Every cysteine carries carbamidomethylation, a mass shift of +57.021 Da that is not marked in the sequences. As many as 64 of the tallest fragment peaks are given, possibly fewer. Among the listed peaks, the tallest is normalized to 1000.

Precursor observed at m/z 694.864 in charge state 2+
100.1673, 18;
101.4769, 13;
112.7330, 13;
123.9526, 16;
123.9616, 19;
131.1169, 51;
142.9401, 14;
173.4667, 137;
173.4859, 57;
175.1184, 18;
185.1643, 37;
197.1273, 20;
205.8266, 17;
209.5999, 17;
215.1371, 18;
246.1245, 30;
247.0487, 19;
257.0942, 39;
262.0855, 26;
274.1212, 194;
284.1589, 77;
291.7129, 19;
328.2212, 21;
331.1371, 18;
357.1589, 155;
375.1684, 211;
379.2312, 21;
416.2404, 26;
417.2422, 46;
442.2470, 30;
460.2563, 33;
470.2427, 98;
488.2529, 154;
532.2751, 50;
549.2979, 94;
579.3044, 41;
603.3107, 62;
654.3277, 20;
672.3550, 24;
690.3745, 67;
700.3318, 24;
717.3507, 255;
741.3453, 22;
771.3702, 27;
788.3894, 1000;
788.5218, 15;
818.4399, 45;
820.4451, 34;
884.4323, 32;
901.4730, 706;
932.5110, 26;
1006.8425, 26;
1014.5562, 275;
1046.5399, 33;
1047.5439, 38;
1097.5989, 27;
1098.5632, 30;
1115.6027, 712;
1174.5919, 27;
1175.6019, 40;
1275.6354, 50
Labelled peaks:
175.1184	y1
417.2422	y3
532.2751	y4
603.3107	y5
717.3507	y6
788.3894	y7
901.4730	y8
1014.5562	y9
1115.6027	y10
1275.6354	y11
274.1212	b2
375.1684	b3
488.2529	b4
700.3318	y6-NH3
1097.5989	y10-H2O
549.2979	y10-H2O(2+)
357.1589	b3-H2O
470.2427	b4-H2O
246.1245	a2
460.2563	a4
197.1273	internal TL-H2O
215.1371	internal TL
262.0855	internal CT
328.2212	internal TLI
Match: ICTLIANADIER
How sure: very strong
Mods: only the fixed ones
Elemental formula: C58H101N17O20S
Protein: Elongation factor 3 (tef3, B6K119)
Location: 203-214
Taxon: Schizosaccharomyces japonicus

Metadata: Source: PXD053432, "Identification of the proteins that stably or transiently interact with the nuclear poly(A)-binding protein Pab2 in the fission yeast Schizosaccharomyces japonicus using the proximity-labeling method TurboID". Organism of origin: Schizosaccharomyces japonicus. Cells lysed in RIPA buffer; biotinylated proteins captured on streptavidin beads, trypsin-digested, desalted on SOLAµ plates; label-free nanoLC-MS/MS (Easy-nLC 1200, 60-min C18 gradient) on Orbitrap Fusion; MaxQuant search. The sample: material: vegetative cells; genotype: parental strain (untagged); treatment: no bait (parental control); extract: streptavidin enrichment of biotinylated proteins. The peptides come from proteins digested with trypsin. These are HCD spectra acquired on Orbitrap Fusion.